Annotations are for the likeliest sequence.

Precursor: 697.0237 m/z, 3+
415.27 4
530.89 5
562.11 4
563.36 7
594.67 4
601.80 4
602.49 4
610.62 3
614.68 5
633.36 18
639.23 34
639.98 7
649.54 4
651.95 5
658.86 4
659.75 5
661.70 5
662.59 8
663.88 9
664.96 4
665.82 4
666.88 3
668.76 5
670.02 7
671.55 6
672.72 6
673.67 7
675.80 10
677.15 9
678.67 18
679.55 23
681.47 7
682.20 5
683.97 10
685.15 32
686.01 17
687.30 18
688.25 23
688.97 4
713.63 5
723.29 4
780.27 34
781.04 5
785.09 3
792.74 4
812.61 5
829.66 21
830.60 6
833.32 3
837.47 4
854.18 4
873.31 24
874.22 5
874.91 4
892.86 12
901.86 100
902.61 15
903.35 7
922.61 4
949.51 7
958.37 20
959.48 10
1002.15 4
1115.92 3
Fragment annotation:
780.27  y13++
829.66  y14++ +V
873.31  y15++ +S
901.86  y16++ +G
958.37  y17++ +L
639.23  y17+++
902.61  b9
Peptide call: SSLGSVDQQFTVIHSENLK (90%)
Chemical formula: C90H145N25O32 | Monoisotopic mass: 2088.0487 Da | Share of listed intensity explained: 37% | Backbone bonds with an ion: 6 of 18 | Precursor neutral mass: 2088.049 Da | Stretches of unproven order: D7-Q9, F10-K19

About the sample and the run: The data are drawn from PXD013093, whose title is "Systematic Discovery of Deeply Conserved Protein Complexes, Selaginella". Sample organism: Selaginella moellendorffii. Sample details: run type: fraction series; material: green tissue; extract: native protein extract, size exclusion chromatography; fraction: SEC fraction 30. Proteolytic enzyme: trypsin. Data were collected on Orbitrap Fusion Lumos. Fragment m/z values are accurate only to about 0.5.